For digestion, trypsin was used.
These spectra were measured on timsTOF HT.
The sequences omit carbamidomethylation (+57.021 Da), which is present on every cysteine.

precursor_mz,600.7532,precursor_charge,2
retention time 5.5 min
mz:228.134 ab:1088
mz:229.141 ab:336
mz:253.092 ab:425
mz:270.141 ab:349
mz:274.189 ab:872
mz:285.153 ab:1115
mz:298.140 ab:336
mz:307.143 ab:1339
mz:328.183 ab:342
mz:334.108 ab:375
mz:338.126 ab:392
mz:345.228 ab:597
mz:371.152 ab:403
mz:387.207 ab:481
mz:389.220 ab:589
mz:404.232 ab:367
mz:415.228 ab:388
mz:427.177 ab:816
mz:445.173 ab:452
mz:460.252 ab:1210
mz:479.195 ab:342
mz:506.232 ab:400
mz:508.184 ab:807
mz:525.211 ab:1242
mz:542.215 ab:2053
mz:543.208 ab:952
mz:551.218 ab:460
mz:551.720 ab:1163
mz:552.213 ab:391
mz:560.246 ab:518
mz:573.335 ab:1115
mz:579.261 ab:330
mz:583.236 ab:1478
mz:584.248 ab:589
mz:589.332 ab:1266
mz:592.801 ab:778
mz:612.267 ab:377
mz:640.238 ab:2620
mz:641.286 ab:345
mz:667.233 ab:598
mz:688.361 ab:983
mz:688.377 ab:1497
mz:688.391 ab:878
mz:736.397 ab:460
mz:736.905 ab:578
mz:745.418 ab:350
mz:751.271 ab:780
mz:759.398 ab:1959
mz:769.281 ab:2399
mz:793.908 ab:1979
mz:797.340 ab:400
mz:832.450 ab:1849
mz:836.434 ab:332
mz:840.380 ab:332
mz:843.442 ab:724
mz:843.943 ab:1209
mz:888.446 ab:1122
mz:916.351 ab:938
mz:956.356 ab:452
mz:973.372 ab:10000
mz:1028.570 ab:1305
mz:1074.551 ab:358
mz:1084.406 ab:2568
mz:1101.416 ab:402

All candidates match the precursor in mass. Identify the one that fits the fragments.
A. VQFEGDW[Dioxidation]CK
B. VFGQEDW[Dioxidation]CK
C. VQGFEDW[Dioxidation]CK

C = VQGFEDW[Dioxidation]CK. Count the b and y ions that match: 7 for A, 6 for B and 9 for C.

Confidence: high
Peak annotations: 307.143 is y2, 525.211 is y3, 640.238 is y4, 769.281 is y5, 916.351 is y6, 973.372 is y7, 551.218 is y8 2+, 228.134 is b2, 285.153 is b3, 508.184 is y3-NH3, 751.271 is y5-H2O, 1084.406 is y8-NH3, 542.215 is y8-H2O 2+